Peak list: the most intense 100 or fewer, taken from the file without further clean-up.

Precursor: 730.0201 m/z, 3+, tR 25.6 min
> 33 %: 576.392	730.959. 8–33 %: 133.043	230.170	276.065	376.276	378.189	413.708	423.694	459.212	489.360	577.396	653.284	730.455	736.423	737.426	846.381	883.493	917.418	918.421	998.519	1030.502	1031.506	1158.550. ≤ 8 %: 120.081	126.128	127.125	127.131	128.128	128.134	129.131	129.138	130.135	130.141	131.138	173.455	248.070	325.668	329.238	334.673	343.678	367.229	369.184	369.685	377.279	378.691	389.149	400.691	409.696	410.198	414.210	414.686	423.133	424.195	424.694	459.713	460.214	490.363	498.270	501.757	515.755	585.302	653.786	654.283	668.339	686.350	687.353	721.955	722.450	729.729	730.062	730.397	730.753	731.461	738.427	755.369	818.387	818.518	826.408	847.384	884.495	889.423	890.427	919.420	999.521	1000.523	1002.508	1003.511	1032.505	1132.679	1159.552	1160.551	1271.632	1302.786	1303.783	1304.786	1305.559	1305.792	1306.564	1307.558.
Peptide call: (+229.16)-HMSTC(+57.02)ALC(+57.02)DFC(+57.02)SLK(+229.16)
Chance of being right: 99%
Alternative assignments: none found
Modified residues: a TMT 6/10/11-plex tag on the N-terminus, carbamidomethylation on C5, carbamidomethylation on C8, carbamidomethylation on C11 and a TMT 6/10/11-plex tag on K14
Calculated mass: 2187.0351 Da
Error: +1.6 ppm
Matched intensity: 71%
Bonds covered: 13 of 13
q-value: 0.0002
Protein's organism: Homo sapiens
Residues whose order the peaks leave open: none
Fragment assignments: 120.081 (imm(F)), 126.128 (reporter), 127.125 (reporter), 127.131 (reporter), 128.128 (reporter), 128.134 (reporter), 129.131 (reporter), 129.138 (reporter), 130.135 (reporter), 130.141 (reporter), 131.138 (reporter), 133.043 (imm(C(cam))), 230.170 (cleaved tag), 248.070 (internal-C(+57.02)S), 276.065 (internal-C(+57.02)D), 334.673 (b4-H2O++), 343.678 (b4++), 367.229 (b1), 376.276 (y1), 377.279 (y1 isotope), 389.149 (internal-LC(+57.02)D), 414.686 (b5-H2O++), 423.133 (internal-C(+57.02)DF), 423.694 (b5++), 424.195 (b5++ isotope), 424.694 (b5++ 2nd isotope), 459.212 (b6++), 459.713 (b6++ isotope), 460.214 (b6++ 2nd isotope), 489.360 (y2), 490.363 (y2 isotope), 498.270 (b2), 515.755 (b7++), 576.392 (y3), 577.396 (y3 isotope), 585.302 (b3), 653.284 (b9++), 653.786 (b9++ isotope), 654.283 (b9++ 2nd isotope), 668.339 (b4-H2O), 686.350 (b4), 687.353 (b4 isotope), 736.423 (y4), 737.426 (y4 isotope), 738.427 (y4 2nd isotope), 818.387 (a5), 846.381 (b5), 847.384 (b5 isotope), 883.493 (y5), 884.495 (y5 isotope), 889.423 (a6), 890.427 (a6 isotope), 917.418 (b6), 918.421 (b6 isotope), 919.420 (b6 2nd isotope), 998.519 (y6), 999.521 (y6 isotope), 1000.523 (y6 2nd isotope), 1002.508 (a7), 1003.511 (a7 isotope), 1030.502 (b7), 1031.506 (b7 isotope), 1032.505 (b7 2nd isotope), 1158.550 (y7), 1159.552 (y7 isotope), 1160.551 (y7 2nd isotope), 1271.632 (y8), 1305.559 (b9), 1306.564 (b9 isotope), 1307.558 (b9 2nd isotope)

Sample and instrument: The sample was sourced from Homo sapiens. Proteins were proteolysed with trypsin. Spectra from Orbitrap Fusion, fragmentation method HCD.